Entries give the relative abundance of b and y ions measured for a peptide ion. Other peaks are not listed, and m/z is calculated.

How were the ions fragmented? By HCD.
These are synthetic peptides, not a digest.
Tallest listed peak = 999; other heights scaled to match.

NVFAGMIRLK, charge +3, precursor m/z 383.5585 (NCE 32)
[
147.113; 472 (y(1))
214.119; 139 (b(2))
260.197; 177 (y(2))
265.195; 21 (y(4)++)
330.715; 126 (y(5)++)
359.226; 415 (y(6)++)
361.187; 28 (b(3))
394.744; 652 (y(7)++)
416.298; 214 (y(3))
468.278; 74 (y(8)++)
529.382; 433 (y(4))
660.423; 999 (y(5))
717.444; 957 (y(6))
788.481; 608 (y(7))
935.549; 14 (y(8))
]

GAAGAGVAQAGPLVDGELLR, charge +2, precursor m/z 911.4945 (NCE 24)
[
129.066; 17 (b(2))
175.119; 166 (y(1))
200.103; 33 (b(3))
257.124; 84 (b(4))
288.203; 48 (y(2))
328.162; 184 (b(5))
385.183; 190 (b(6))
401.287; 79 (y(3))
484.251; 422 (b(7))
555.289; 361 (b(8))
587.351; 234 (y(5))
634.354; 20 (y(12)++)
669.872; 41 (y(13)++)
683.347; 258 (b(9))
702.378; 310 (y(6))
747.917; 67 (y(15)++)
754.384; 365 (b(10))
783.436; 41 (y(16)++)
801.446; 94 (y(7))
811.406; 156 (b(11))
811.947; 99 (y(17)++)
847.465; 89 (y(18)++)
1011.583; 461 (y(9))
1021.543; 28 (b(13))
1068.605; 999 (y(10))
1120.611; 58 (b(14))
1139.642; 579 (y(11))
1235.638; 28 (b(15))
1267.700; 422 (y(12))
1338.738; 699 (y(13))
1437.806; 80 (y(14))
1494.828; 109 (y(15))
]

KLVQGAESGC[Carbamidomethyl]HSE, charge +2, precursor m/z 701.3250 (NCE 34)
[
148.060; 55 (y(1))
235.092; 192 (y(2))
242.186; 383 (b(2))
341.255; 650 (b(3))
372.151; 734 (y(3))
435.738; 19 (b(9)++)
469.313; 122 (b(4))
526.335; 60 (b(5))
531.201; 79 (y(10)++)
532.182; 151 (y(4))
580.735; 77 (y(11)++)
584.282; 588 (b(11)++)
589.203; 224 (y(5))
597.372; 83 (b(6))
627.798; 561 (b(12)++)
676.236; 445 (y(6))
726.414; 145 (b(7))
805.278; 238 (y(7))
813.446; 60 (b(8))
870.468; 97 (b(9))
876.315; 181 (y(8))
933.337; 999 (y(9))
1030.499; 496 (b(10))
1061.395; 283 (y(10))
1160.464; 596 (y(11))
1167.557; 47 (b(11))
1273.548; 202 (y(12))
]

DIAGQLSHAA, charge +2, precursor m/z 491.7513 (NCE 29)
[
161.092; 18 (y(2))
229.118; 713 (b(2))
298.151; 241 (y(3))
300.155; 148 (b(3))
313.666; 34 (y(6)++)
342.177; 13 (y(7)++)
357.177; 32 (b(4))
377.696; 64 (y(8)++)
385.183; 242 (y(4))
411.709; 3 (b(8)++)
434.238; 11 (y(9)++)
485.235; 22 (b(5))
498.267; 191 (y(5))
598.320; 11 (b(6))
626.326; 58 (y(6))
683.347; 447 (y(7))
685.352; 3 (b(7))
754.384; 999 (y(8))
822.410; 3 (b(8))
]

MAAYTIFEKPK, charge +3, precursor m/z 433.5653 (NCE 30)
[
147.113; 252 (y(1))
203.085; 236 (b(2))
244.166; 500 (y(2))
274.122; 176 (b(3))
324.689; 147 (y(5)++)
372.261; 245 (y(3))
381.231; 37 (y(6)++)
431.755; 51 (y(7)++)
437.185; 44 (b(4))
501.303; 332 (y(4))
513.287; 168 (y(8)++)
538.233; 70 (b(5))
548.805; 88 (y(9)++)
584.324; 99 (y(10)++)
648.372; 999 (y(5))
761.456; 269 (y(6))
862.503; 299 (y(7))
1025.567; 62 (y(8))
]